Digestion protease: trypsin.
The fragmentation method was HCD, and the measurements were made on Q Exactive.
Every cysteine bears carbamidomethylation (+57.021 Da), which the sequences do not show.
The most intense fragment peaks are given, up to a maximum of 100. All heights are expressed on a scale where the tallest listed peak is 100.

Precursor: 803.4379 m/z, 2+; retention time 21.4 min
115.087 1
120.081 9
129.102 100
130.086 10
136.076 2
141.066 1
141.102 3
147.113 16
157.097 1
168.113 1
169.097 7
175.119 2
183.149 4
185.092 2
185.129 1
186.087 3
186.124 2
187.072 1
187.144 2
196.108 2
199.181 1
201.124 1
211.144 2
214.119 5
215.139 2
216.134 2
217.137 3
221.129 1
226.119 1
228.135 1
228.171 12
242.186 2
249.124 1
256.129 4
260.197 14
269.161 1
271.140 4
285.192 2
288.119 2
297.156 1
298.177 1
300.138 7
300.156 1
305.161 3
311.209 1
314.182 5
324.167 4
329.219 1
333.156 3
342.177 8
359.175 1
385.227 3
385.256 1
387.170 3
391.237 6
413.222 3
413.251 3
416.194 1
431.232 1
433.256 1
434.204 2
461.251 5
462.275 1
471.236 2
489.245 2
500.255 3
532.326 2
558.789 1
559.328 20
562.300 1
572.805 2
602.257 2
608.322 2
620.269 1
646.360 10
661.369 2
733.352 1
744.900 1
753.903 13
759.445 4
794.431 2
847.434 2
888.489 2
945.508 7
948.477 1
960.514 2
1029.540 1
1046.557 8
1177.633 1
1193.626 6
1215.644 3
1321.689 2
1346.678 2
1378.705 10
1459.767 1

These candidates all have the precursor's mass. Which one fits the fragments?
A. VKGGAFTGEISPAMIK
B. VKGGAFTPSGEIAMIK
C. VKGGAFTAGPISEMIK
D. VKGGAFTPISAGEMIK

Choice A (VKGGAFTGEISPAMIK). Matched ions (b and y): 25 for A, 19 for B, 17 for C and 17 for D.

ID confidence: 99%
Explained peaks: 120.081: immonium F | 129.102: y1-H2O | 130.086: y1-NH3 | 141.102: internal-PA-CO | 147.113: y1 | 157.097: internal-SP-CO | 169.097: internal-PA | 185.092: internal-SP | 186.087: internal-GGA | 186.124: internal-KG | 187.072: internal-GE | 201.124: internal-IS | 211.144: b2-NH3 | 221.129: internal-FT-CO | 228.171: b2 | 242.186: y2-H2O | 249.124: internal-FT | 256.129: internal-SPA | 260.197: y2 | 285.192: b3 | 288.119: internal-TGE | 298.177: internal-ISP | 300.138: internal-PAM | 300.156: internal-GEI | 314.182: internal-KGGA | 333.156: internal-GGAF | 385.256: a5 | 387.170: internal-SPAM | 391.237: y3 | 413.222: internal-PAMI | 413.251: b5 | 462.275: y4 | 559.328: y5 | 572.805: b12²⁺ | 608.322: b13²⁺ | 646.360: y6 | 661.369: b7 | 744.900: y15-H2O²⁺ | 753.903: y15²⁺ | 759.445: y7 | 794.431: p-H2O²⁺ | 847.434: b9 | 888.489: y8 | 945.508: y9 | 960.514: b10 | 1029.540: b11-H2O | 1046.557: y10 | 1193.626: y11 | 1215.644: b13 | 1321.689: y13 | 1346.678: b14 | 1378.705: y14 | 1459.767: b15